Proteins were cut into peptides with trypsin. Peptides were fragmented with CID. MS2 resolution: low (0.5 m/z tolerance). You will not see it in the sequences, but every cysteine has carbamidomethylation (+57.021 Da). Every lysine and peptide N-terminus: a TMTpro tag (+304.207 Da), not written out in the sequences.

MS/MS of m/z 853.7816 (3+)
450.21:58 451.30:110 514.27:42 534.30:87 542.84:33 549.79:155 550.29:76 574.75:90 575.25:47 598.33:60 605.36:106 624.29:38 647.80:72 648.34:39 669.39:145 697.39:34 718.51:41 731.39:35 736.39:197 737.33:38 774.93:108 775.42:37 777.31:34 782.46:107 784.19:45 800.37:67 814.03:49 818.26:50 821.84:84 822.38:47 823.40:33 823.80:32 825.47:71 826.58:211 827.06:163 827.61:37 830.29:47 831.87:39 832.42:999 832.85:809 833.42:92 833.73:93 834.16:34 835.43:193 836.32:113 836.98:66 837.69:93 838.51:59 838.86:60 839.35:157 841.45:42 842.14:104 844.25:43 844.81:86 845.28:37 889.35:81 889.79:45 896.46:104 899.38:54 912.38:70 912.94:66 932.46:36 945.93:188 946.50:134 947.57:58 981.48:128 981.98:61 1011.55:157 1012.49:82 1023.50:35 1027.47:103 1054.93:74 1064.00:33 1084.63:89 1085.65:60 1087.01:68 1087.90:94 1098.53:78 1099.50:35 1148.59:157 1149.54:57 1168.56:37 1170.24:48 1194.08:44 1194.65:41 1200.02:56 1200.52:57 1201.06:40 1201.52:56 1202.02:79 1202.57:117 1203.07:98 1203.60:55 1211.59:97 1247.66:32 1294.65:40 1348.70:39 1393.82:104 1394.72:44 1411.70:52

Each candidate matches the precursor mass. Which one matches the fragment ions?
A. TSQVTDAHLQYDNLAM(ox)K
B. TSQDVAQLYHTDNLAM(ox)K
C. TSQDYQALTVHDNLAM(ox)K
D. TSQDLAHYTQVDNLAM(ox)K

TSQDYQALTVHDNLAM(ox)K, choice C.

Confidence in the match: confident
Peak identities: 451.30 (y1), 549.79 (b7(2+)), 574.75 (y7(2+)), 598.33 (y2), 624.29 (y8(2+)), 669.39 (y3), 731.39 (y10(2+)), 736.39 (b4), 737.33 (b4 isotope), 774.93 (b11(2+)), 782.46 (y4), 832.42 (b12(2+)), 889.35 (b13(2+)), 896.46 (y5), 899.38 (b5), 945.93 (b14(2+)), 981.48 (b15(2+)), 1011.55 (y6), 1012.49 (y6 isotope), 1027.47 (b6), 1098.53 (b7), 1099.50 (b7 isotope), 1148.59 (y7), 1149.54 (y7 isotope), 1211.59 (b8), 1247.66 (y8), 1294.65 (b9-H2O), 1348.70 (y9), 1411.70 (b10)